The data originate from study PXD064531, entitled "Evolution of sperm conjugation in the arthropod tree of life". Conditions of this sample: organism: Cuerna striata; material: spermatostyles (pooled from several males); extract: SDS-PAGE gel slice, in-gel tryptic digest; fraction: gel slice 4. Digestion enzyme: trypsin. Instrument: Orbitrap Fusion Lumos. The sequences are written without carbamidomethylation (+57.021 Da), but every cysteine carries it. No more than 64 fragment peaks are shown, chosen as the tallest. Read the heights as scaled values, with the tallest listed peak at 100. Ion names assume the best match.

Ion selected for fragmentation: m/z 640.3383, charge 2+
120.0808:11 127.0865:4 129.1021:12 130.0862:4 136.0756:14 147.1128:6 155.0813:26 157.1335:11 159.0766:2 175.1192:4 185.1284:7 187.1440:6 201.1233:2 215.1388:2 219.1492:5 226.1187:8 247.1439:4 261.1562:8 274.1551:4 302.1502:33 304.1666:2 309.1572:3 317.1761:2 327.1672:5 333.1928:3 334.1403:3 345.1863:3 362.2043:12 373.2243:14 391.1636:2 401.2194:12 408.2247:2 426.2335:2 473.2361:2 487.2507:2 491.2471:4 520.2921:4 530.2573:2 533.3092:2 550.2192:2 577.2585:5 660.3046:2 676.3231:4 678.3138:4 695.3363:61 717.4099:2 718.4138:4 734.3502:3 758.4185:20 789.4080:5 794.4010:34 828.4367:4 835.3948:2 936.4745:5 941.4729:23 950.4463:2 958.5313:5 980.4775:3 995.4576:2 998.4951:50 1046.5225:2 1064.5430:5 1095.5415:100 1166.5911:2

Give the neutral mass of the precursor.
1278.662 Da. Working: subtract the proton mass 1.00728 from the m/z, then multiply by 2.

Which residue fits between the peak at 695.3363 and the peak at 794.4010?
Observed difference: 99.0647. Matching residue: valine (V). Residue mass: 99.0684.

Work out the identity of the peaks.
147.1128,y1
261.1562,y2
362.2043,y3
491.2471,y4
695.3363,y6
794.4010,y7
941.4729,y8
998.4951,y9
1095.5415,y10
1166.5911,y11
185.1284,b2
129.1021,y1-H2O
130.0862,y1-NH3
473.2361,y4-H2O
530.2573,y5-H2O
678.3138,y6-NH3
980.4775,y9-H2O
157.1335,a2
127.0865,internal PG-CO
155.0813,internal PG
219.1492,internal FV-CO
226.1187,internal APG
247.1439,internal FV
302.1502,internal PGF
304.1666,internal GFV
334.1403,internal FGE
401.2194,internal PGFV
120.0808,F immonium

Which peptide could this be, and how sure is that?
{"IAPGFVFGETNK": "confident"}

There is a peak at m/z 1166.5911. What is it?
The signal at m/z 1166.5911 is annotated y11: the last 11 residues (APGFVFGETNK), charge 1+.

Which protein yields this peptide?
Elongation factor 1-gamma (g.16936, A0A1B6GUQ3, Cuerna arida), residues 38 to 49.